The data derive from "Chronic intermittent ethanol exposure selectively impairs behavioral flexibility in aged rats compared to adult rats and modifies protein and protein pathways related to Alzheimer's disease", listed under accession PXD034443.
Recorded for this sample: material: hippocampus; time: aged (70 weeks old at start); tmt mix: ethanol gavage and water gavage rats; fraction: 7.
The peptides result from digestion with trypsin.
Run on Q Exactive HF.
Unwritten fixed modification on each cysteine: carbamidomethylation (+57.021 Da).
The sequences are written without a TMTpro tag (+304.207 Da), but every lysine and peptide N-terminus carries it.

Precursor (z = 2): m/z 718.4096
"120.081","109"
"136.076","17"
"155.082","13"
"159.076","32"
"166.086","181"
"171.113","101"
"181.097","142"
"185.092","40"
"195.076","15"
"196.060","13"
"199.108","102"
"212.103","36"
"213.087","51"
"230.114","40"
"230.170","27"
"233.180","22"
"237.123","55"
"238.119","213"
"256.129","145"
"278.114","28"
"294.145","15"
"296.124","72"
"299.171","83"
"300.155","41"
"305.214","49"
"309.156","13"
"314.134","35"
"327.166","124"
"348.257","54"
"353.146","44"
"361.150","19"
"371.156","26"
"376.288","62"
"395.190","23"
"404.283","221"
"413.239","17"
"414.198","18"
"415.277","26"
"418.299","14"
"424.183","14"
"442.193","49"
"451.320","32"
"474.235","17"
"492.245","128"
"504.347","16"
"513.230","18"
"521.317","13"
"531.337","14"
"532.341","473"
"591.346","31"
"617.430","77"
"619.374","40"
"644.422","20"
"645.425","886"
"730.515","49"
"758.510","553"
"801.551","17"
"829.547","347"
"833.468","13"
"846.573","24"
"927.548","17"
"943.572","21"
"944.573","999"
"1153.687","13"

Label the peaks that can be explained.
166.09 = y1 +F; 237.12 = y2 +A; 294.15 = y3 +G; 395.19 = y4 +T; 492.25 = y5 +P; 404.28 = b1 +V; 532.34 = b2 +Q; 645.43 = b3 +L; 758.51 = b4 +L; 829.55 = b5 +A; 944.57 = b6 +D; 474.24 = y5-H2O; 927.55 = b6-NH3; 376.29 = a1; 504.35 = a2; 617.43 = a3; 730.52 = a4; 801.55 = a5; 159.08 = int(TG); 171.11 = int(PT-CO); 181.10 = int(PT-H2O); 185.09 = int(DP-CO); 199.11 = int(PT); 212.10 = int(TGA-H2O); 213.09 = int(DP); 230.11 = int(TGA); 238.12 = int(PTG-H2O); 256.13 = int(PTG); 296.12 = int(DPT-H2O); 300.16 = int(LAD); 314.13 = int(DPT); 327.17 = int(PTGA); 371.16 = int(DPTG); 413.24 = int(LLAD); 120.08 = F immonium; 305.21 = tag ion

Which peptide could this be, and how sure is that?
VQLLADPTGAF - 99%